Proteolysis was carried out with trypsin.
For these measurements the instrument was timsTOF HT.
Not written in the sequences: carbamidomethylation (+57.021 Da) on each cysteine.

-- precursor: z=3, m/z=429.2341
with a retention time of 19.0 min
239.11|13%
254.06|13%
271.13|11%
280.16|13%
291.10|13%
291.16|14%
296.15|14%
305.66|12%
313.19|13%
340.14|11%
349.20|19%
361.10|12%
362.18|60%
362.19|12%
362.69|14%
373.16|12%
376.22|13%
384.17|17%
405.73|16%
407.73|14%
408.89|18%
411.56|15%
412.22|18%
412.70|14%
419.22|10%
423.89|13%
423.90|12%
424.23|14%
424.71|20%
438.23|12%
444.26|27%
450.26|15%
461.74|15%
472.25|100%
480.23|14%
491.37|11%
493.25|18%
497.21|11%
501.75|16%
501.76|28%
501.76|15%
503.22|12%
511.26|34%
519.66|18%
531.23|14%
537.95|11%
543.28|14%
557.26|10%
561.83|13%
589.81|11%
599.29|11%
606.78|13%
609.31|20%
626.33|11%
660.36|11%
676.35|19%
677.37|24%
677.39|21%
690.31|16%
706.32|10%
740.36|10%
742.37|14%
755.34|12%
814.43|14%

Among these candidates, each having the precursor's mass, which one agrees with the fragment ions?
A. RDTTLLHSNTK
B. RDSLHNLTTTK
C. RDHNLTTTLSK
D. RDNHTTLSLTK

Answer: B (RDSLHNLTTTK).

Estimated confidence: near certain
Peak assignments: 349.20 -> y3; 450.26 -> y4; 677.39 -> y6; 814.43 -> y7; 407.73 -> y7++; 472.25 -> b4; 609.31 -> b5; 362.18 -> b6++; 660.36 -> y6-NH3; 296.15 -> b5-H2O++; 706.32 -> b6-NH3; 511.26 -> b9-NH3++; 444.26 -> a4